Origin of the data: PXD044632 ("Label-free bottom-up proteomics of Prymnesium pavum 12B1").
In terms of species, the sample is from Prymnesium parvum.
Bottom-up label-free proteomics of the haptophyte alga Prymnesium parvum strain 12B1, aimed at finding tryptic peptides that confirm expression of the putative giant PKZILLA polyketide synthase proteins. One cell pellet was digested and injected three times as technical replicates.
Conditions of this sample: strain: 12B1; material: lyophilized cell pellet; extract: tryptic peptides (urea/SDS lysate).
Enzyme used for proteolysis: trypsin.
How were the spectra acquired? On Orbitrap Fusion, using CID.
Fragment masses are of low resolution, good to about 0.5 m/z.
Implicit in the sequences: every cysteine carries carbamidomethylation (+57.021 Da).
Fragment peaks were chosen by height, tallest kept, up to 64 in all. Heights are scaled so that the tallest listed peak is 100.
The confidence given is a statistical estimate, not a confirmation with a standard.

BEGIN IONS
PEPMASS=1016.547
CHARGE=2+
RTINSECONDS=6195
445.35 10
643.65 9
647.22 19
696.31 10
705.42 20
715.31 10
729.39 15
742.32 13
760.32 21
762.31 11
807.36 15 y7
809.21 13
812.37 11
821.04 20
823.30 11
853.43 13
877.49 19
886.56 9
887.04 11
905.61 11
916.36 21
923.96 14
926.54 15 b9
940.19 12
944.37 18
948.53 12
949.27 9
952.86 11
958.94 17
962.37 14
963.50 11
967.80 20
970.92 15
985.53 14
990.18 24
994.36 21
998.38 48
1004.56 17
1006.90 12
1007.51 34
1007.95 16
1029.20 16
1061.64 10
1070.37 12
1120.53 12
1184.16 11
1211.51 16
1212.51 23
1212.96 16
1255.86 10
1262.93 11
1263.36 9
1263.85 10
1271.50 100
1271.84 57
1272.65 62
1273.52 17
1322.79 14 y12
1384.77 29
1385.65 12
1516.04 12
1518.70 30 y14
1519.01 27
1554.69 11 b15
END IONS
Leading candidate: AIVETPVSEVSINSQLFAK, fairly high
Chemical formula: C91H150N22O30 | Monoisotopic mass: 2031.0888 Da | Cleavages seen: 5 of 18 | Taxon: Prymnesium parvum